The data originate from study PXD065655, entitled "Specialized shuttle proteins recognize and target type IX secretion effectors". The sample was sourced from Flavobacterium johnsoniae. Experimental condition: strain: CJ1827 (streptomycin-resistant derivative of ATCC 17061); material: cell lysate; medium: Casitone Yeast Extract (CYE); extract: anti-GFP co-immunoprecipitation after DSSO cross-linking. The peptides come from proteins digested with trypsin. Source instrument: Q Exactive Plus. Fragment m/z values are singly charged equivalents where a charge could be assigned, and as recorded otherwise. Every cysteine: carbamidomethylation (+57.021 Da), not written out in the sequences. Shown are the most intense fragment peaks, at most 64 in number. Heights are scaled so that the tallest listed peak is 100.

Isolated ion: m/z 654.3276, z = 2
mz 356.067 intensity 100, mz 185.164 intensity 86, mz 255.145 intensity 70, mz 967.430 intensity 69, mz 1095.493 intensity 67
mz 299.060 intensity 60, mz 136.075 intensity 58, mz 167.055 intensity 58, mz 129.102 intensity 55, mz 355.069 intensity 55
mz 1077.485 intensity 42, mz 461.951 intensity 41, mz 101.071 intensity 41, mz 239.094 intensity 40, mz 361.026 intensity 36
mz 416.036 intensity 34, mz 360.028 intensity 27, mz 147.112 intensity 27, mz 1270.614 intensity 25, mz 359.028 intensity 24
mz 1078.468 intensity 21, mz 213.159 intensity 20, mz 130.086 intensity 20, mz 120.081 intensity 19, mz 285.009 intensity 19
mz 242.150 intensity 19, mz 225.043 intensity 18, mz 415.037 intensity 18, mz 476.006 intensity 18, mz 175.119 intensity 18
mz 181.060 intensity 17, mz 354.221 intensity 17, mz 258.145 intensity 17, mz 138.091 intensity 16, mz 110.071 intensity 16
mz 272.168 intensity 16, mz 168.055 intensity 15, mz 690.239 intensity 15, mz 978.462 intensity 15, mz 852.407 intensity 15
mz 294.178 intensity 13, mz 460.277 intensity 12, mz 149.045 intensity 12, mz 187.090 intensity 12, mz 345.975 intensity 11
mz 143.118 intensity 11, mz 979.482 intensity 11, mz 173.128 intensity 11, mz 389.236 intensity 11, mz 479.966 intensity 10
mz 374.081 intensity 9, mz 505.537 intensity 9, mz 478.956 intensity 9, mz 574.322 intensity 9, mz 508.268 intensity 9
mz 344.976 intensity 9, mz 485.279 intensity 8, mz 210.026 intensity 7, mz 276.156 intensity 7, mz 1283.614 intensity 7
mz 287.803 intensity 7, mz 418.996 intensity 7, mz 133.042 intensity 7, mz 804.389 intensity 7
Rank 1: VLQDS[+27.9949]YNALEK
Confidence in the match: good
Modified residues: formylation on S5; Elemental formula: C57H90N14O21; Calculated monoisotopic mass: 1306.6405 Da; Precursor mass error: +0.1 ppm; Bonds covered: 8 of 10; Measured neutral mass: 1306.641 Da; Order taken from the database: V1-L2, S5-Y6
Fragment ions:
mz 356.067 intensity 100 "?", mz 185.164 intensity 86 "a2", mz 255.145 intensity 70 "?", mz 967.430 intensity 69 "y8", mz 1095.493 intensity 67 "y9"
mz 299.060 intensity 60 "?", mz 136.075 intensity 58 "imm(Y)", mz 167.055 intensity 58 "?", mz 129.102 intensity 55 "y1-H2O", mz 355.069 intensity 55 "?"
mz 1077.485 intensity 42 "y9-H2O", mz 461.951 intensity 41 "?", mz 101.071 intensity 41 "imm(Q)", mz 239.094 intensity 40 "?", mz 361.026 intensity 36 "?"
mz 416.036 intensity 34 "?", mz 360.028 intensity 27 "?", mz 147.112 intensity 27 "y1", mz 1270.614 intensity 25 "?", mz 359.028 intensity 24 "?"
mz 1078.468 intensity 21 "y9-NH3", mz 213.159 intensity 20 "b2", mz 130.086 intensity 20 "y1-NH3", mz 120.081 intensity 19 "?", mz 285.009 intensity 19 "?"
mz 242.150 intensity 19 "?", mz 225.043 intensity 18 "?", mz 415.037 intensity 18 "?", mz 476.006 intensity 18 "?", mz 175.119 intensity 18 "?"
mz 181.060 intensity 17 "?", mz 354.221 intensity 17 "?", mz 258.145 intensity 17 "y2-H2O", mz 138.091 intensity 16 "?", mz 110.071 intensity 16 "?"
mz 272.168 intensity 16 "?", mz 168.055 intensity 15 "?", mz 690.239 intensity 15 "?", mz 978.462 intensity 15 "?", mz 852.407 intensity 15 "y7"
mz 294.178 intensity 13 "?", mz 460.277 intensity 12 "y4", mz 149.045 intensity 12 "?", mz 187.090 intensity 12 "?", mz 345.975 intensity 11 "?"
mz 143.118 intensity 11 "?", mz 979.482 intensity 11 "?", mz 173.128 intensity 11 "?", mz 389.236 intensity 11 "y3", mz 479.966 intensity 10 "?"
mz 374.081 intensity 9 "?", mz 505.537 intensity 9 "?", mz 478.956 intensity 9 "?", mz 574.322 intensity 9 "y5", mz 508.268 intensity 9 "?"
mz 344.976 intensity 9 "?", mz 485.279 intensity 8 "?", mz 210.026 intensity 7 "?", mz 276.156 intensity 7 "y2", mz 1283.614 intensity 7 "?"
mz 287.803 intensity 7 "?", mz 418.996 intensity 7 "?", mz 133.042 intensity 7 "?", mz 804.389 intensity 7 "?"